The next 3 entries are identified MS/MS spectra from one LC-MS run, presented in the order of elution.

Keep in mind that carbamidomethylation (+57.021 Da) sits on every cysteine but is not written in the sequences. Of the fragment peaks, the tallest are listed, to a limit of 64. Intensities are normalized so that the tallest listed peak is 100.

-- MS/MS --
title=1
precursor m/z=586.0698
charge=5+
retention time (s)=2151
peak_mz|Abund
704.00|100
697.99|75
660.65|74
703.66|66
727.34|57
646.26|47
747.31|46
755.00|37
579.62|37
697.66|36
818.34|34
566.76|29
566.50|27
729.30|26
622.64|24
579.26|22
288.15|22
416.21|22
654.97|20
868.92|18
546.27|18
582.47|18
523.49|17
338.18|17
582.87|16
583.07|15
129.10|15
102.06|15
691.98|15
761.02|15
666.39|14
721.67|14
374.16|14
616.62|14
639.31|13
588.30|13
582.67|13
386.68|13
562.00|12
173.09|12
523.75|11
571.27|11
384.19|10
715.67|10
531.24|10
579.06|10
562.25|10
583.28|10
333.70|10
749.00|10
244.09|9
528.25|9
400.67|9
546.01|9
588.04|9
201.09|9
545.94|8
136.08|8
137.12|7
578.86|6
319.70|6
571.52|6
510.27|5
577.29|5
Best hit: RMQN[Deamidated]DTAENETTEKEEKSESRQER, probability 95%
Chemical formula: C113H188N38O51S
Calculated monoisotopic mass: 2925.3006 Da
Share of listed intensity explained: 57%
Backbone bonds with an ion: 13 of 23
Order not shown by the fragments: R1-M2, T12-K14, K17-E19, S20-R24
Peaks accounted for: 704.00 -> y17(3+) iso1, 660.65 -> y16(3+), 703.66 -> y17(3+), 727.34 -> y18(3+), 646.26 -> b5, 747.31 -> b6, 579.62 -> y14(3+), 818.34 -> b7, 729.30 -> b6-H2O, 622.64 -> y15(3+), 288.15 -> b2, 416.21 -> b3, 868.92 -> y14(2+), 582.47 -> precursor-H2O(5+), 338.18 -> y5(2+), 582.87 -> precursor-NH3(5+) iso1, 102.06 -> imm. E, 761.02 -> y19(3+), 374.16 -> b6(2+), 639.31 -> y10(2+), 582.67 -> precursor-NH3(5+), 173.09 -> int(TA), 531.24 -> b4, 244.09 -> int(QN[Deamidated]), 400.67 -> b7-H2O(2+), 201.09 -> int(AE), 545.94 -> y13(3+), 510.27 -> y8(2+)

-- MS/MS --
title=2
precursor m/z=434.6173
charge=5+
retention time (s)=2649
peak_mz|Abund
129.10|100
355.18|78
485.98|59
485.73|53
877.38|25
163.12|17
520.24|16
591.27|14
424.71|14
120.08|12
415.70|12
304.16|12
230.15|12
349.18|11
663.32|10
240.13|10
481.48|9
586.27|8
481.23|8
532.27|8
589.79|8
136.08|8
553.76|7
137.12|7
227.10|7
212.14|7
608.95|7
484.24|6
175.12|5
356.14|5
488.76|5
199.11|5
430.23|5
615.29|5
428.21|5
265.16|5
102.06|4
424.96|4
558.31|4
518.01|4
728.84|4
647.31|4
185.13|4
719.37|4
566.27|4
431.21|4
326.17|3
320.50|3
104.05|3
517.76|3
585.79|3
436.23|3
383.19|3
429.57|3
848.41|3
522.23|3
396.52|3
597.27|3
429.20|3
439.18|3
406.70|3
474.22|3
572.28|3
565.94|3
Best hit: TKPEEKMFDSKEKASEER, probability 99%
Chemical formula: C91H149N25O34S
Calculated monoisotopic mass: 2168.0419 Da
Share of listed intensity explained: 38%
Backbone bonds with an ion: 12 of 17
Order not shown by the fragments: T1-K2, P3-K6, S15-E16
Peaks accounted for: 355.18 -> y9(3+), 520.24 -> y4, 591.27 -> y5, 424.71 -> y7(2+), 120.08 -> imm. F, 415.70 -> y7-H2O(2+), 304.16 -> y2, 230.15 -> b2, 663.32 -> y11(2+), 532.27 -> y9(2+), 589.79 -> y10(2+), 553.76 -> b9(2+), 212.14 -> b2-H2O, 484.24 -> b12(3+), 175.12 -> y1, 356.14 -> int(PEE), 488.76 -> y8(2+), 102.06 -> imm. E, 728.84 -> y12(2+), 647.31 -> y16(3+), 719.37 -> y6, 431.21 -> precursor-NH3(5+), 326.17 -> y8(3+), 104.05 -> imm. M, 848.41 -> y7

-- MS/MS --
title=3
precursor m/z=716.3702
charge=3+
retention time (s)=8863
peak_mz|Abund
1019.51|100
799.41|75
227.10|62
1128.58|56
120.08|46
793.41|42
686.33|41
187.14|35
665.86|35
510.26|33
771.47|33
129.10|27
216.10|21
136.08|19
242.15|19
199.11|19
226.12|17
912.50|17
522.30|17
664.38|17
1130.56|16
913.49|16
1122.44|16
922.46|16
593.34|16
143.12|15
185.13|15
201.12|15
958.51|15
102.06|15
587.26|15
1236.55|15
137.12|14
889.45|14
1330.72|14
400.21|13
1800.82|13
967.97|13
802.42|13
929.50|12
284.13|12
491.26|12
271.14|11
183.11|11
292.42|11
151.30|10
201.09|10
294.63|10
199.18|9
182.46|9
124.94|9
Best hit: [Acetyl]-MERQVLLSEPEEAAALYR, probability 99%
Chemical formula: C93H151N25O31S
Calculated monoisotopic mass: 2146.0729 Da
Share of listed intensity explained: 57%
Backbone bonds with an ion: 10 of 17
Order not shown by the fragments: M1-Q4, S8-E9, A15-R18
Peaks accounted for: 1019.51 -> y9, 799.41 -> b6, 227.10 -> int(EP), 1128.58 -> b9, 793.41 -> y7, 686.33 -> b5, 510.26 -> y9(2+), 136.08 -> imm. Y, 199.11 -> int(EP-CO), 912.50 -> b7, 522.30 -> y4, 664.38 -> y6, 1130.56 -> y10-H2O, 922.46 -> y8, 593.34 -> y5, 185.13 -> int(AL), 201.12 -> int(LS), 102.06 -> imm. E, 587.26 -> b4, 400.21 -> b6(2+), 491.26 -> b8-H2O(2+), 183.11 -> int(LS-H2O), 201.09 -> int(EA)

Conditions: The sample was prepared from Homo sapiens. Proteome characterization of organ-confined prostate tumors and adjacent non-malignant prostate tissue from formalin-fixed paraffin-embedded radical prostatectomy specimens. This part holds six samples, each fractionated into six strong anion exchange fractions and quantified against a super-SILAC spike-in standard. The sample: material: prostate tissue, FFPE radical prostatectomy; extract: whole cell protein extract, FASP digest; method: super-SILAC spike-in, SAX fractionation, Q Exactive. Proteins were proteolysed with trypsin. The experiment used HCD for fragmentation.